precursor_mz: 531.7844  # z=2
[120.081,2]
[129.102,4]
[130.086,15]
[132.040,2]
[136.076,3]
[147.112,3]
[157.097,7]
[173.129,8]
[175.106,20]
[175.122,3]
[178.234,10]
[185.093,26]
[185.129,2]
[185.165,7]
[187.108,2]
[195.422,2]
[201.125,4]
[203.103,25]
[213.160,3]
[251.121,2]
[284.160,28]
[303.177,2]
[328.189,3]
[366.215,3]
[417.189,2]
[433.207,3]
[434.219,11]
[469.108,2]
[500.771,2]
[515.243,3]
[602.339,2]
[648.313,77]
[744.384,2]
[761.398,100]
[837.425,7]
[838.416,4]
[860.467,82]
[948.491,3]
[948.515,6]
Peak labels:
303.177,y2 +QR
434.219,y3 +M
648.313,y5 +DV
761.398,y6 +L
860.467,y7 +V
203.103,b2 +TT
417.189,y3-NH3
185.093,b2-H2O
284.160,b3-H2O
175.106,a2
173.129,internal-TV-CO
185.165,internal-VL-CO
201.125,internal-TV
213.160,internal-VL
328.189,internal-VLD
Candidate: TTVLDVMQR (99%)
Mods: none
Formula: C44H79N13O15S
Calculated monoisotopic mass: 1061.5539 Da
Error: +0.3 ppm
Matched intensity: 81%
Backbone bonds with an ion: 5 of 8
Measured neutral mass: 1061.554 Da
Order not fixed by the main ion series: D5-V6, Q8-R9

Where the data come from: Organisms in this study: Spodoptera frugiperda and Trichoplusia ni. Protease for the digest: trypsin. Note that fragments of known charge are reported as if singly charged.